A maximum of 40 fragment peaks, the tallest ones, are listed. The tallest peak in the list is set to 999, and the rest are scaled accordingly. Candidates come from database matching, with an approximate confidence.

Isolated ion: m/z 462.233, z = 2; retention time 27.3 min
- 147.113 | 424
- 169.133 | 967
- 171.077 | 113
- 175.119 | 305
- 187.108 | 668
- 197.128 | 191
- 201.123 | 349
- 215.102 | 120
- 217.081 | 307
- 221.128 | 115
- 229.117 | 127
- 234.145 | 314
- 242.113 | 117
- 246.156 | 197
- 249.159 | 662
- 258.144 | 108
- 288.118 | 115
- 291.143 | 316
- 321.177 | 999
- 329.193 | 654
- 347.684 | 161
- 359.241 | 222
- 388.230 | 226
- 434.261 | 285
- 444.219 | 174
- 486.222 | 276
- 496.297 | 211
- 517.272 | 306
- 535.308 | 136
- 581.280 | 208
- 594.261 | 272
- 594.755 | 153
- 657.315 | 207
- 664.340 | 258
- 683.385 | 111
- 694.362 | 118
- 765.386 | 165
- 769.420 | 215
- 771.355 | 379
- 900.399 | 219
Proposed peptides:
  GTTFEGGVR (good, 90%)
Monoisotopic mass: 922.4508 Da | Share of listed intensity explained: 12% | Order not fixed by the main ion series: G1-T2, G6-V8
Explained peaks:
m/z 175.119: y1
m/z 242.113: b3-H2O
m/z 388.230: y4
m/z 517.272: y5
m/z 664.340: y6
m/z 765.386: y7

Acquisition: The analysed material came from Bos taurus. Sample details: material: testes parenchyma. Digestion was done with trypsin. The measurements used Q Exactive as the mass spectrometer and HCD for fragmentation.